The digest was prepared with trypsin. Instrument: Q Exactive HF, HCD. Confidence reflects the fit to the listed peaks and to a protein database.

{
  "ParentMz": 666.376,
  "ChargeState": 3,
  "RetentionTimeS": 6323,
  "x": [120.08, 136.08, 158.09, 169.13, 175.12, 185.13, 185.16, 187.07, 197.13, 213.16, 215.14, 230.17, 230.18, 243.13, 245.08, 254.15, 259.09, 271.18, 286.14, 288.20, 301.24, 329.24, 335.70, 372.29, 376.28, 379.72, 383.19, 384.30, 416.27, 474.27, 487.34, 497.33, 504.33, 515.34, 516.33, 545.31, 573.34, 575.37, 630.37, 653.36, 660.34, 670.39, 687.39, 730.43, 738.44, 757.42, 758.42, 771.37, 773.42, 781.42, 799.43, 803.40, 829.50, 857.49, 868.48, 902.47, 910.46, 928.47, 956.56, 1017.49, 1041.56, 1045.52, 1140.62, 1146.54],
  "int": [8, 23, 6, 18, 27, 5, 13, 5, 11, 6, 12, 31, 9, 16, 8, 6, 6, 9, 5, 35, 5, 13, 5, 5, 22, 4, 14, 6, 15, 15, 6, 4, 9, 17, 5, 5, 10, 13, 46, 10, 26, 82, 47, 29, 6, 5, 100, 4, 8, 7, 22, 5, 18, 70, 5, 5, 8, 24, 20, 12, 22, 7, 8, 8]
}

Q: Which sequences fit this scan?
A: [TMT6plex]-VSVN[Deamidated]GAVVLEEPVGELR
Assignment confidence: high, 99%

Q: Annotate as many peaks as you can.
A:
* 758.42 = b6
* 670.39 = y6
* 857.49 = b7
* 687.39 = b5
* 630.37 = b4
* 288.20 = y2
* 230.17 = intact tag
* 730.43 = a6
* 175.12 = y1
* 928.47 = y8
* 799.43 = y7
* 1041.56 = y9
* 956.56 = b8
* 829.50 = a7
* 169.13 = internal PV-28
* 515.34 = b3
* 243.13 = internal LE
* 416.27 = b2
* 474.27 = y4
* 383.19 = internal EPVG
* 329.24 = b1
* 185.16 = internal VL-28
* 215.14 = internal LE-28
* 197.13 = internal PV
* 653.36 = y6-17
* 573.34 = y5
* 271.18 = y2-17
* 910.46 = y8-18
* 1140.62 = y10
* 781.42 = y7-18
* 158.09 = y1-17
* 487.34 = a3
* 259.09 = internal EE
* 254.15 = internal PVG
* 213.16 = internal VL
* 286.14 = internal VGE
* 301.24 = a1
* 335.70 = y6^2+
* 187.07 = internal GE
* 497.33 = b3-18

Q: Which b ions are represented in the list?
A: b1, b2, b3, b4, b5, b6, b7 and b8.

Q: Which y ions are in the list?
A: y1, y2, y4, y5, y6, y7, y8, y9 and y10.